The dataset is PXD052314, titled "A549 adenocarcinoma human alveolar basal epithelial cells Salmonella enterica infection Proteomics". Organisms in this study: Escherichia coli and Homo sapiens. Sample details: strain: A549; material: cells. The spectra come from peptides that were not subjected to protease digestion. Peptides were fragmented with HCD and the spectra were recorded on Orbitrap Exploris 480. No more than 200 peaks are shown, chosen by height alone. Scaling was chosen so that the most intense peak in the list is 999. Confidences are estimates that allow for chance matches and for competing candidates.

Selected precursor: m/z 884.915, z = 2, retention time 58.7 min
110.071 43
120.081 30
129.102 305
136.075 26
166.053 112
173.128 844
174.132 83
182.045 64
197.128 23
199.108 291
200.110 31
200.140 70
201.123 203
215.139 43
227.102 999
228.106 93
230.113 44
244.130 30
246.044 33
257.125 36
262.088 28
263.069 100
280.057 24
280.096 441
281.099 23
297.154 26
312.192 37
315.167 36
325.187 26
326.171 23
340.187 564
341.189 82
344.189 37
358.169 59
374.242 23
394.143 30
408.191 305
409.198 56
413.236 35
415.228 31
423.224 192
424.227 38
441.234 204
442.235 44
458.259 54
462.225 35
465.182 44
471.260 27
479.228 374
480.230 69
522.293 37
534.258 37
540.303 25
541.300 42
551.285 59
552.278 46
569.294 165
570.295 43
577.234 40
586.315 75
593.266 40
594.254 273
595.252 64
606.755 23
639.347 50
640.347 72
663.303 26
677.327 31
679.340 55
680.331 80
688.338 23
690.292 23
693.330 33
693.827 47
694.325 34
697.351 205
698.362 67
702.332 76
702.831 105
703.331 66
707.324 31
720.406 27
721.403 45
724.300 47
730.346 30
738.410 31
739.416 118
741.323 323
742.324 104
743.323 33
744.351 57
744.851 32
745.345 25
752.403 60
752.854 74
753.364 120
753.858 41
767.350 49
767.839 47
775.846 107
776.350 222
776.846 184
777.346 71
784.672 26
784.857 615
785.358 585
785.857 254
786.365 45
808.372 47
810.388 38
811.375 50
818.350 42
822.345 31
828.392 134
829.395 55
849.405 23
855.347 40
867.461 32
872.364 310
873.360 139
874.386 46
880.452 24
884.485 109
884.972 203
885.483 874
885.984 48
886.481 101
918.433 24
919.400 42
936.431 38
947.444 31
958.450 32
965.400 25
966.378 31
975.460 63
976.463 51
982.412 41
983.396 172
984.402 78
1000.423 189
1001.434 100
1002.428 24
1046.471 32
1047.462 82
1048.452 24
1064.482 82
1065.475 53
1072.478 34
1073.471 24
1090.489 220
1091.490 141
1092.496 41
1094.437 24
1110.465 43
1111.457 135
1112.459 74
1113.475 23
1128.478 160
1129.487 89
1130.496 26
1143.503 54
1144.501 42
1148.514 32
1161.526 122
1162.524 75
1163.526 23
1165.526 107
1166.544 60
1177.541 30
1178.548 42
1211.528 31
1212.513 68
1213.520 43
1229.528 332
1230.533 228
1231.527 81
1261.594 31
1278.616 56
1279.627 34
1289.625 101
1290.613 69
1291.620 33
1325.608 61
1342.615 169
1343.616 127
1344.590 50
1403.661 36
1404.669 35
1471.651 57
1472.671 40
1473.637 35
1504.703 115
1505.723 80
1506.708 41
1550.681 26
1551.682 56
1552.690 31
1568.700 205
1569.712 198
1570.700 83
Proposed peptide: TVPELTQQMFDAKNM(ox)
How sure: confident, 99%
Chemical formula: C75H121N19O26S2; Calculated mass: 1767.8172 Da; Matched intensity: 64%; Backbone bonds with an ion: 13 of 14; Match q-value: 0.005
Marked peaks: y_1 (166.053), y_2 (280.096), y_3 (408.191), y_4 (479.228), y_5 (594.254), y_6 (741.323), y_7 (872.364), y_8 (1000.423), y_9 (1128.478), y_10 (1229.528), y_11 (1342.615), y_12 (1471.651), y_13 (1568.700), y_13^2 (784.857), b_2 (201.123), b_5 (540.303), b_11 (1290.613), y_2-H2O (262.088), y_2-NH3 (263.069), y_4-CH4SO (415.228), y_5-NH3 (577.234), y_6-CH4SO (677.327), y_6-NH3 (724.300), y_8-H2O (982.412), y_8-NH3 (983.396), y_9-CH4SO (1064.482), y_9-H2O (1110.465), y_9-NH3 (1111.457), y_10-CH4SO (1165.526), y_10-H2O (1211.528), y_10-NH3^2 (606.755), y_11-CH4SO (1278.616), y_11-NH3^2 (663.303), y_13-CH4SO (1504.703), y_13-NH3 (1551.682), y_13-CH4SO^2 (752.854), y_13-H2O^2 (775.846), y_13-NH3^2 (776.350), b_5-H2O (522.293), a_2 (173.128), int. VP (197.128), int. PE-CO (199.108), int. AK (200.140), int. LT (215.139), int. PE (227.102), int. TQ (230.113), int. QQ (257.125), int. DAK (315.167), int. VPE (326.171), int. PEL (340.187), int. TQQ (358.169), int. MFD (394.143), int. PELT (441.234), int. MFDA (465.182), int. PELTQ (569.294), int. PELTQQ (697.351), imm F (120.081), a_2 13C (174.132), int. PE-CO 13C (200.110), int. PE 13C (228.106), y_2 13C (281.099), int. PEL 13C (341.189), y_3 13C (409.198), int. PELT 13C (442.235), y_4 13C (480.230), int. PELTQ 13C (570.295), y_5 13C (595.252), y_6 13C (742.324), y_6 13C2 (743.323), y_13-NH3^2 13C (776.846), y_13-NH3^2 13C2 (777.346), y_13^2 13C (785.358), y_13^2 13C2 (785.857), y_13^2 13C3 (786.365), y_7 13C (873.360), y_8-NH3 13C (984.402), y_8 13C (1001.434), y_9-NH3 13C (1112.459), y_9 13C (1129.487), y_9 13C2 (1130.496), y_10 13C (1230.533), y_10 13C2 (1231.527), y_11-CH4SO 13C (1279.627), b_11 13C (1291.620), y_11 13C (1343.616), y_13-NH3 13C (1552.690), y_13 13C (1569.712)